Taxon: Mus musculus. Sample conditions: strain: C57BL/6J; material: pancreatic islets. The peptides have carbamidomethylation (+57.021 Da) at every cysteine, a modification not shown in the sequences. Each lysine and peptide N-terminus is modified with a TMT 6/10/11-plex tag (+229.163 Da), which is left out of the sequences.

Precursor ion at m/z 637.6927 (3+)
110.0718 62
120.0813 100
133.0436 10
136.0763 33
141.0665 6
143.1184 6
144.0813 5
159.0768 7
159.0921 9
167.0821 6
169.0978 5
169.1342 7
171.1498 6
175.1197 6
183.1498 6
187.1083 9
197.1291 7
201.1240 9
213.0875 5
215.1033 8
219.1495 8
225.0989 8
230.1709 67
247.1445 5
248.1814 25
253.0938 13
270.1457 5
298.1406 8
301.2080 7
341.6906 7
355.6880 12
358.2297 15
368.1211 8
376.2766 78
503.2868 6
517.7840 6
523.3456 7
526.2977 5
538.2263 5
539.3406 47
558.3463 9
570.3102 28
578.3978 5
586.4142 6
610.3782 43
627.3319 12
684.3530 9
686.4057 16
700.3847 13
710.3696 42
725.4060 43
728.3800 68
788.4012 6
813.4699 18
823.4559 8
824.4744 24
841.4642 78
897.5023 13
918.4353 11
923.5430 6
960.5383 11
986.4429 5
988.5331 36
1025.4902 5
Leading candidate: AGPN(+0.98)GTLFVVDAYK
Estimated confidence: 99%
Close rivals: n/a
Mods: deamidation on N4; Calculated monoisotopic mass: 1910.0555 Da; Precursor error: +0.4 ppm; Matched intensity: 70%; Species: Mus musculus; Measured neutral mass: 1910.056 Da
Annotated peaks: 120.0813: imm. F; 376.2766: y1; 841.4642: b7; 728.3800: b6; 230.1709: intact tag; 539.3406: y2; 610.3782: y3; 725.4060: y4; 710.3696: b6-H2O; 988.5331: b8; 136.0763: imm. Y; 570.3102: b4; 824.4744: y5; 813.4699: a7; 358.2297: b2; 700.3847: a6; 627.3319: b5; 960.5383: a8; 187.1083: internal VD-CO; 219.1495: internal FV-CO; 823.4559: b7-H2O; 215.1033: internal VD; 301.2080: b1; 159.0768: internal GT; 923.5430: y6; 141.0665: internal GT-H2O; 247.1445: internal FV; 213.0875: internal PN(+0.98)